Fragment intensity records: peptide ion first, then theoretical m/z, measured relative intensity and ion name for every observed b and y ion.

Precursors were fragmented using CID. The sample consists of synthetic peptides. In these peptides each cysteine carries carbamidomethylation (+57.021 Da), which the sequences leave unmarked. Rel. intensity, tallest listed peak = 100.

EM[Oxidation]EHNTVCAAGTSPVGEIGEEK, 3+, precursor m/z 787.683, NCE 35
276.155	4	y2
405.198	2	y3
430.722	1	y8^2
462.219	12	y4
479.248	15	y9^2
509.192	2	b8^2
522.764	7	y10^2
543.187	2	b4
544.710	10	b9^2
573.288	4	y11^2
575.304	11	y5
580.229	18	b10^2
601.799	8	y12^2
608.740	10	b11^2
637.317	6	y13^2
657.230	4	b5
659.264	18	b12^2
672.836	4	y14^2
702.780	21	b13^2
704.346	7	y6
751.306	5	b14^2
752.851	8	y15^2
758.277	2	b6
761.368	21	y7
802.385	2	y16^2
829.351	4	b16^2
857.346	7	b7
860.436	4	y8
893.872	7	b17^2
909.931	1	y18^2
950.414	10	b18^2
957.489	100	y9
978.925	6	b19^2
1017.376	4	b8
1043.446	7	b20^2
1044.521	25	y10
1088.414	5	b9
1107.968	6	b21^2
1116.499	1	y21^2
1145.568	7	y11
1159.451	8	b10
1202.590	13	y12
1216.472	2	b11
1317.520	2	b12
1404.552	2	b13

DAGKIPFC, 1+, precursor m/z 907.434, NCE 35
326.117	3	y2
372.188	28	b4
423.170	29	y3
485.272	100	b5
536.254	15	y4
582.325	2	b6
664.349	2	y5
721.370	6	y6
729.393	18	b7
792.407	20	y7

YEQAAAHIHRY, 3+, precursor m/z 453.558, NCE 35
182.081	3	y1
293.113	37	b2
294.666	2	y4^2
338.182	2	y2
363.196	9	y5^2
386.175	3	b7^2
398.714	5	y6^2
421.172	6	b3
434.233	12	y7^2
469.751	30	y8^2
475.241	8	y3
492.209	2	b4
533.781	100	y9^2
588.325	5	y4
589.297	12	b10^2
598.302	26	y10^2
634.283	3	b6
725.384	5	y5

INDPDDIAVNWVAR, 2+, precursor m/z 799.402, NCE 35
246.156	4	y2
343.161	12	b3
345.224	8	y3
440.214	1	b4
522.285	3	y9^2
531.304	16	y4
555.241	7	b5
579.799	3	y10^2
628.325	27	y11^2
645.347	60	y5
670.268	19	b6
685.839	59	y12^2
742.860	12	y13^2
744.415	41	y6
783.352	42	b7
815.452	100	y7
854.389	14	b8
928.536	26	y8
953.457	25	b9
1043.563	15	y9
1067.500	8	b10
1158.590	3	y10
1253.580	8	b11
1255.643	41	y11
1352.648	7	b12
1370.670	12	y12
1423.685	5	b13

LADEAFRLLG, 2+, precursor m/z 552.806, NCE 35
185.128	2	b2
189.123	2	y2
300.155	3	b3
302.207	2	y3
402.206	3	b7^2
429.198	4	b4
458.309	33	y4
460.745	2	y8^2
500.235	6	b5
515.290	100	b9^2
605.377	15	y5
647.304	4	b6
676.414	10	y6
803.405	9	b7
805.457	3	y7
916.489	29	b8
920.484	13	y8
991.521	1	y9